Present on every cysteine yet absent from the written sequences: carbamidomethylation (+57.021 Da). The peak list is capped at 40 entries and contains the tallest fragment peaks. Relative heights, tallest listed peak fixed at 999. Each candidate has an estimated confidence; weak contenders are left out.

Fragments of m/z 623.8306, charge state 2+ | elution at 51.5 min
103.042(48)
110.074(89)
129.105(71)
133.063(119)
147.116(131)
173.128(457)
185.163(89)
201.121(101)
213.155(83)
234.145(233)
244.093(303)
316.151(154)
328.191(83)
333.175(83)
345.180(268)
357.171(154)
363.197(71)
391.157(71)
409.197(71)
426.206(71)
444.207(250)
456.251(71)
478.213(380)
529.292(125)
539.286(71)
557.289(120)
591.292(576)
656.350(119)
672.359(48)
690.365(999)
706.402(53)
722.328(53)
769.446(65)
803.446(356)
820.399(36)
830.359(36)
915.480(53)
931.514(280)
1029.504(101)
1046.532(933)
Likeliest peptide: SLDQIVLDESK
Match confidence: fair, 75%
Runners-up: SLDQLVLDESK (speculative, 25%)
Annotated peaks under the best match: a2 (173.128), b2 (201.121), y2 (234.145), DQ internal (244.093), b3 (316.151), y3-H2O (345.180), b4-H2O (426.206), b4 (444.207), y4 (478.213), a5 (529.292), b5-H2O (539.286), b5 (557.289), y5 (591.292), b6 (656.350), y6-H2O (672.359), y6 (690.365), b7 (769.446), y7 (803.446), y8 (931.514), y9-NH3 (1029.504), y9 (1046.532)

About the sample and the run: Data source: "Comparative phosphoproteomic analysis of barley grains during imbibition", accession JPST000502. Recorded for this sample: organism: Hordeum vulgare; strain: Golden Promise; material: embryo; extract: phosphopeptide enrichment (HAMMOC, titania). The enzyme used for digestion was trypsin. What were the spectra measured on? TripleTOF 5600.